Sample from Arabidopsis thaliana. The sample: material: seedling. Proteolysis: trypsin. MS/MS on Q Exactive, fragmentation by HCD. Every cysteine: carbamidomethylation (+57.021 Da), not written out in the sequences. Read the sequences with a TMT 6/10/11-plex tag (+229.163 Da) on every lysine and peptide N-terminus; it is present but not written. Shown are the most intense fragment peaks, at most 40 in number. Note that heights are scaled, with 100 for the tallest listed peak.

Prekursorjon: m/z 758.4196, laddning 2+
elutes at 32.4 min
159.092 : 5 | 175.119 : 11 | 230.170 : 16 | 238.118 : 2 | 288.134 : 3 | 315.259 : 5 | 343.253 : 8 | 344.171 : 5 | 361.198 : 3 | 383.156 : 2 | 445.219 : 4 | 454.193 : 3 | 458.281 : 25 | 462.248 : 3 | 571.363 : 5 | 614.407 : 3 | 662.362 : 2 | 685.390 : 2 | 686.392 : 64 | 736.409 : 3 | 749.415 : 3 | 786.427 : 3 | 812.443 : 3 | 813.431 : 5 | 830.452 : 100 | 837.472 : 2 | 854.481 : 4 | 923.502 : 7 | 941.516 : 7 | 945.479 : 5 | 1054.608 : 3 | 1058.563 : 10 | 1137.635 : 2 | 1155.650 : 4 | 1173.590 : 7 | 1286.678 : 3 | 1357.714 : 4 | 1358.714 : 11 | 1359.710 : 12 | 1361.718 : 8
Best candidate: LDIDPASITWR
Estimated confidence: secure
Lower-ranked matches: none
Formula: C66[13C]4H111N16[15N]O20; Calculated mass: 1514.8296 Da; Precursor error: -3.3 ppm; Bonds covered: 9 of 10; Order taken from the database: P5-A6
Assignments:
159.092 : 5 W immonium | 175.119 : 11 y1 | 230.170 : 16 whole tag | 238.118 : 2 ? | 288.134 : 3 TW internal | 315.259 : 5 a1 | 343.253 : 8 b1 | 344.171 : 5 y2-17 | 361.198 : 3 y2 | 383.156 : 2 ? | 445.219 : 4 y3-17 | 454.193 : 3 ? | 458.281 : 25 b2 | 462.248 : 3 y3 | 571.363 : 5 b3 | 614.407 : 3 ? | 662.362 : 2 y5 | 685.390 : 2 ? | 686.392 : 64 b4 | 736.409 : 3 ? | 749.415 : 3 p-18^2 | 786.427 : 3 ? | 812.443 : 3 y7-18 | 813.431 : 5 y7-17 | 830.452 : 100 y7 | 837.472 : 2 ? | 854.481 : 4 b6 | 923.502 : 7 b7-18 | 941.516 : 7 b7 | 945.479 : 5 y8 | 1054.608 : 3 ? | 1058.563 : 10 y9 | 1137.635 : 2 b9-18 | 1155.650 : 4 b9 | 1173.590 : 7 y10 | 1286.678 : 3 ? | 1357.714 : 4 ? | 1358.714 : 11 ? | 1359.710 : 12 ? | 1361.718 : 8 ?